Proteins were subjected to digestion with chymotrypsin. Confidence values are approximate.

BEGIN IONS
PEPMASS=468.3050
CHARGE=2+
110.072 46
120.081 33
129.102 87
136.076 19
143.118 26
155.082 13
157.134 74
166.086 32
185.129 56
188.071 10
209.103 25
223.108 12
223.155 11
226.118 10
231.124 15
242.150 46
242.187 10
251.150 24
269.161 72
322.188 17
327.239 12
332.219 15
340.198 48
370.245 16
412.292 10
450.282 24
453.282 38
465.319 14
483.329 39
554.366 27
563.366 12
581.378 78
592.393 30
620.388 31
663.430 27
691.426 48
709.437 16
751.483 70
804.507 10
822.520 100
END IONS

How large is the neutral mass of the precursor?
934.595 Da, found by subtracting 1.00728 from the m/z and multiplying the difference by 2.

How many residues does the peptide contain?
Residue count: 9.

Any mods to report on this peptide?
No, nothing to report.

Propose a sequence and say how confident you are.
IAGIKIAHL
Chance of being right: 0.99

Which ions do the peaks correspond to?
269.161	y2
340.198	y3
453.282	y4
581.378	y5
751.483	y7
822.520	y8
185.129	b2
242.150	b3
483.329	b5
804.507	b8
251.150	y2-H2O
322.188	y3-H2O
465.319	b5-H2O
157.134	a2
209.103	AH internal
242.187	IK internal
370.245	AGIK internal
412.292	GIKI internal
450.282	KIAH internal
110.072	immonium H

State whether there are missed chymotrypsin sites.
The peptide contains none.